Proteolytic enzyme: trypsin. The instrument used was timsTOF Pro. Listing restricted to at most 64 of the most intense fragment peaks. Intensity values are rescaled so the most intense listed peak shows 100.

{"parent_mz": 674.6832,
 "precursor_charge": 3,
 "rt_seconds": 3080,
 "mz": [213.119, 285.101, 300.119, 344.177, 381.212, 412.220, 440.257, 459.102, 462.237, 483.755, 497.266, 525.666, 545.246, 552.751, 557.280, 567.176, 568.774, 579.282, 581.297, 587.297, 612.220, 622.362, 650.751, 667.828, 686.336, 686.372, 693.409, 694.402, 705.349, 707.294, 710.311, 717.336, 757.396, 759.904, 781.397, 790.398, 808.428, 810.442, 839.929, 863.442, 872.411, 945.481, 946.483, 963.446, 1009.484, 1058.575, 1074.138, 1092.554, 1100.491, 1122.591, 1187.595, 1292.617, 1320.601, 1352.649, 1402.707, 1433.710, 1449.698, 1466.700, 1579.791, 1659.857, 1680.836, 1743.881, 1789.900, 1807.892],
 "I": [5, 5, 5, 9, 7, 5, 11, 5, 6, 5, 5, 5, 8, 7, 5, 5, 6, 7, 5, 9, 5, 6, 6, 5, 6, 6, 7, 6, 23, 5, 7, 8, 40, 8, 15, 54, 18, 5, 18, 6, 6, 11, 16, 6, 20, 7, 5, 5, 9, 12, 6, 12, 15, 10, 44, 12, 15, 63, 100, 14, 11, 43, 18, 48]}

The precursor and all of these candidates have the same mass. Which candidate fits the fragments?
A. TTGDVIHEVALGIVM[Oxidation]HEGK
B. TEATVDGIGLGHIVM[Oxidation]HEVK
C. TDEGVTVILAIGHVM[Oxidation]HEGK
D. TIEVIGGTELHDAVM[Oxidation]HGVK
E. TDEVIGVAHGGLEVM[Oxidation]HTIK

Option D. Matched b and y ions: 1 for A, 1 for B, 1 for C, 14 for D and 0 for E.

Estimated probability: 0.99
Matched peaks: 285.101 is internal-M[Oxidation]H | 344.177 is b3+ | 440.257 is y4+ | 587.297 is y5+ | 622.362 is y6-CH4SO+ | 667.828 is y12-H2O++ | 686.372 is y6+ | 705.349 is y13++ | 757.396 is y7+ | 781.397 is y15-H2O++ | 790.398 is y15++ | 808.428 is y8-CH4SO+ | 839.929 is y16++ | 945.481 is y9-CH4SO+ | 1009.484 is y9+ | 1058.575 is y10-CH4SO+ | 1122.591 is y10+ | 1352.649 is y12+ | 1402.707 is y14-CH4SO+ | 1449.698 is y14-NH3+ | 1466.700 is y14+ | 1579.791 is y15+ | 1789.900 is y17-H2O+ | 1807.892 is y17+